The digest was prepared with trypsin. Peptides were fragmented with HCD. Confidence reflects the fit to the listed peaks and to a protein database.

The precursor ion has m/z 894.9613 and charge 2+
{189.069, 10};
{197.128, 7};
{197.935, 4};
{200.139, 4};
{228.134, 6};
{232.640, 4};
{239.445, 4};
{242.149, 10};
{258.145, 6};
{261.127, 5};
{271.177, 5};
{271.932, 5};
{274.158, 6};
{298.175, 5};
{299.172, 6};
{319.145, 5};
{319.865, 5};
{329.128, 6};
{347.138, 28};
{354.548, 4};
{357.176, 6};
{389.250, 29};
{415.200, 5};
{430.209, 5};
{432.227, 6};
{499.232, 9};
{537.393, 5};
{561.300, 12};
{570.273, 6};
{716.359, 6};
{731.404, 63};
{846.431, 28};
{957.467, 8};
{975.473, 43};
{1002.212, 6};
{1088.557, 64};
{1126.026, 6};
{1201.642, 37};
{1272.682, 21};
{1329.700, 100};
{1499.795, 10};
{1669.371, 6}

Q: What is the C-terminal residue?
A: Arginine, R.

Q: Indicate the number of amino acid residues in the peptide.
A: 18 residues in total.

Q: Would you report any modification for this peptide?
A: No, none.

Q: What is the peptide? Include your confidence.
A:
1. SAMGIGALLEDGLGDTIR (secure, 99%)

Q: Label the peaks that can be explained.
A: 389.250 y3, 561.300 y5, 731.404 y7, 846.431 y8, 975.473 y9, 1088.557 y10, 1201.642 y11, 1272.682 y12, 1329.700 y13, 1499.795 y15, 347.138 b4, 271.177 y2-17, 957.467 y9-18, 329.128 b4-18, 499.232 b6-18, 570.273 b7-18, 319.145 a4, 189.069 internal-MG, 228.134 internal-GIG, 242.149 internal-IGA, 299.172 internal-GIGA

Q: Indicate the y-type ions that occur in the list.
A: y3, y5, y7, y8, y9, y10, y11, y12, y13 and y15.

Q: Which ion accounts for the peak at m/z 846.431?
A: The peak at m/z 846.431 belongs to y8, i.e. the last 8 residues (DGLGDTIR), charge 1+.

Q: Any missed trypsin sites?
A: The peptide contains none.

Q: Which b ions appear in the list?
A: b4.